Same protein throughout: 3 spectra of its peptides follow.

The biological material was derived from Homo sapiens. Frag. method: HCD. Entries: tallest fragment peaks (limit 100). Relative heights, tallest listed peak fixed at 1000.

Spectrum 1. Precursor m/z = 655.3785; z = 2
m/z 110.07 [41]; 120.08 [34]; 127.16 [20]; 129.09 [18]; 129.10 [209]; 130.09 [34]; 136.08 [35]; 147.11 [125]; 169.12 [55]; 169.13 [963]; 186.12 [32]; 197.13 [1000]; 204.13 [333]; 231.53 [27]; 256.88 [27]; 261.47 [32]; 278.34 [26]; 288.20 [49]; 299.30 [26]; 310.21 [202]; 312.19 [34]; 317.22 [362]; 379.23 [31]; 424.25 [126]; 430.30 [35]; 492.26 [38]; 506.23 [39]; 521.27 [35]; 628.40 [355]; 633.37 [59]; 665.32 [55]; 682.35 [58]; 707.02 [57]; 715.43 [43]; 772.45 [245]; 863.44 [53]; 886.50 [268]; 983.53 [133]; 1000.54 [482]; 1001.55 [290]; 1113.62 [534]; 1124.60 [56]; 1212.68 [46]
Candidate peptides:
- PVINNGSPTILGK | 0.99
Assigned peaks:
ion	m/z
b2+	197.13
a2+	169.13
y11+	1113.62
y10+	1000.54
y3+	317.22
y6+	628.40
y2+	204.13
y9+	886.50
y8+	772.45
y1-H2O+	129.10
b3+	310.21
b4+	424.25
y1+	147.11
b7+	682.35
b7-NH3+	665.32
y12+	1212.68
y7+	715.43
y10-NH3++	492.26
y4+	430.30
b5-NH3+	521.27
PTI internal	312.19
y1-NH3+	130.09
y2-H2O+	186.12

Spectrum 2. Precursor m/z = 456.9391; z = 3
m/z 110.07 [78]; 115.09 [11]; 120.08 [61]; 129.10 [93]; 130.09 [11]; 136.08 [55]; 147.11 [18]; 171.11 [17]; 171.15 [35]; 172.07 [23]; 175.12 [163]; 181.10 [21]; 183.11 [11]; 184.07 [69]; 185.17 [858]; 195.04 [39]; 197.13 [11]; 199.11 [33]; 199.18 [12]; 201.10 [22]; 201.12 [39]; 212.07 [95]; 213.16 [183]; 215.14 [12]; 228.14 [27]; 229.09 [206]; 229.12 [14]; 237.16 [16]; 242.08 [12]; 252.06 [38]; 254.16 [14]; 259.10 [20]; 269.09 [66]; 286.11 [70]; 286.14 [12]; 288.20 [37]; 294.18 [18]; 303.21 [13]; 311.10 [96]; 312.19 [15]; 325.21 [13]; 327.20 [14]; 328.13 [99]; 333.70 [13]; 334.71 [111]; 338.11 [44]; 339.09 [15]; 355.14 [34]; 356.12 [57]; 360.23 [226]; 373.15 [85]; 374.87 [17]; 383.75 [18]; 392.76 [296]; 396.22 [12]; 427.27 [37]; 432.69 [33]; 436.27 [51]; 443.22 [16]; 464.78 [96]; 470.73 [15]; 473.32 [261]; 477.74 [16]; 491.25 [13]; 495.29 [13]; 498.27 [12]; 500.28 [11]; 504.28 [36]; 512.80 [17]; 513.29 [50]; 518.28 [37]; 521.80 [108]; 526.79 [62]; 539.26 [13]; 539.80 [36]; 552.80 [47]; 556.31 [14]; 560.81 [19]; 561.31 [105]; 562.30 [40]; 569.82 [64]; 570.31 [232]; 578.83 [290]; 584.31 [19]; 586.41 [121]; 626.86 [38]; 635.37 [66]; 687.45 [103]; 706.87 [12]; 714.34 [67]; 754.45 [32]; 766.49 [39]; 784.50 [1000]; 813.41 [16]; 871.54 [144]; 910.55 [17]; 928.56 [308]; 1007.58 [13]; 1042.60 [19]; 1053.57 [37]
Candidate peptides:
- VINNGSPTILGKR | 0.99
Assigned peaks:
ion	m/z
y7+	784.50
a2+	185.17
y9+	928.56
y7++	392.76
y11++	578.83
y4+	473.32
y11-NH3++	570.31
y3+	360.23
NN internal	229.09
b2+	213.16
y1+	175.12
y8+	871.54
y5+	586.41
y10++	521.80
y6+	687.45
y9++	464.78
NNGS internal	373.15
NNG internal	286.11
y12++	635.37
y11-H2O++	569.82
y8++	436.27
y10-NH3++	513.29
y7-H2O+	766.49
y12-NH3++	626.86
y8-H2O++	427.27
PT internal	199.11
IN internal	228.14
NG internal	172.07
NN-CO internal	201.10
PT-H2O internal	181.10
NGS internal	259.10
y10+	1042.60
PTI-H2O internal	294.18
y7-H2O++	383.75
y9-H2O+	910.55
y10-H2O++	512.80
LG internal	171.11
y4++	237.16
PTI internal	312.19
b3+	327.20
y2+	303.21
TI internal	215.14
TI-H2O internal	197.13

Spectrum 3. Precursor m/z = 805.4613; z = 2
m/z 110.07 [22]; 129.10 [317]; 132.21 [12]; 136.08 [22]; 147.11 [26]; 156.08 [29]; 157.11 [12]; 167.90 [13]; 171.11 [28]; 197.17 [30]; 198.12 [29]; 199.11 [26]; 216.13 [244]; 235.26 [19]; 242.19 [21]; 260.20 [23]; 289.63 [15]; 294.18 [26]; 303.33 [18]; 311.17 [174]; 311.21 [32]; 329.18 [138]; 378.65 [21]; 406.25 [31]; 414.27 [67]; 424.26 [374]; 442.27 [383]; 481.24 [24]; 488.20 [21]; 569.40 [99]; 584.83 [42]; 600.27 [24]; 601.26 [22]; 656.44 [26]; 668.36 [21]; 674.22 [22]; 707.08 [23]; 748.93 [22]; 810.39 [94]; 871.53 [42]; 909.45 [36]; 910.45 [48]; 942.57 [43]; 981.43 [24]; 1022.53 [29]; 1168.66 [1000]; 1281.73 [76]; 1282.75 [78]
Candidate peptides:
- TARLPEASQSPLVLK | 0.90
Assigned peaks:
ion	m/z
y11+	1168.66
y1-H2O+	129.10
y5+	569.40
y12+	1281.73
y9+	942.57
y11++	584.83
y8+	871.53
y1+	147.11
y6+	656.44
PEASQS internal	600.27
y2+	260.20
b6+	668.36
y2-H2O+	242.19

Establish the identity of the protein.
Metastasis-associated protein MTA1 (MTA1, Q13330).

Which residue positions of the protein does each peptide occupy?
TARLPEASQSPLVLK (513-527), PVINNGSPTILGK (570-582), VINNGSPTILGKR (571-583).

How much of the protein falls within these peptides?
29 of 715 residues; coverage 4%.